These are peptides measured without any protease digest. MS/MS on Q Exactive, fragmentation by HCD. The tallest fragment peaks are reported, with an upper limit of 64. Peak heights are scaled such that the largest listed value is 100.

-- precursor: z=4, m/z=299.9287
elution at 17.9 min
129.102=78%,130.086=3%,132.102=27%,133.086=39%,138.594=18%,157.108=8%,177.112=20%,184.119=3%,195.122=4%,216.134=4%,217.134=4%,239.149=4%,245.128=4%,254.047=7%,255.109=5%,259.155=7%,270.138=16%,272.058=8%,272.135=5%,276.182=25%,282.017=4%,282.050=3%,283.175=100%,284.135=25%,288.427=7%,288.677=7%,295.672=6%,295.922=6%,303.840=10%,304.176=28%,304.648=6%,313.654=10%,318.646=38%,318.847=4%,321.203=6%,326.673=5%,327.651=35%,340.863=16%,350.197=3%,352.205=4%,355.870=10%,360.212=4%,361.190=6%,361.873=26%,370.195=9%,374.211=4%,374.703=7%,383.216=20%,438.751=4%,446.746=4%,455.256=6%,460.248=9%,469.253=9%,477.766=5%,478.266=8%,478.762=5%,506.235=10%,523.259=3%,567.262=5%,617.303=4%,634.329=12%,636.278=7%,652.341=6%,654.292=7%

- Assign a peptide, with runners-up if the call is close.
  RFKDRFSKL
How sure: firm

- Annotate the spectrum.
  132.102 = y1, 276.182 = a2, 295.672 = prec-17^4+, 295.922 = prec-17^4+ isotope, 304.176 = b2, 352.205 = b5^2+, 355.870 = b8^3+, 374.211 = y6-18^2+, 374.703 = y6-17^2+, 383.216 = y6^2+, 438.751 = y7-17^2+, 460.248 = b7-18^2+, 469.253 = b7^2+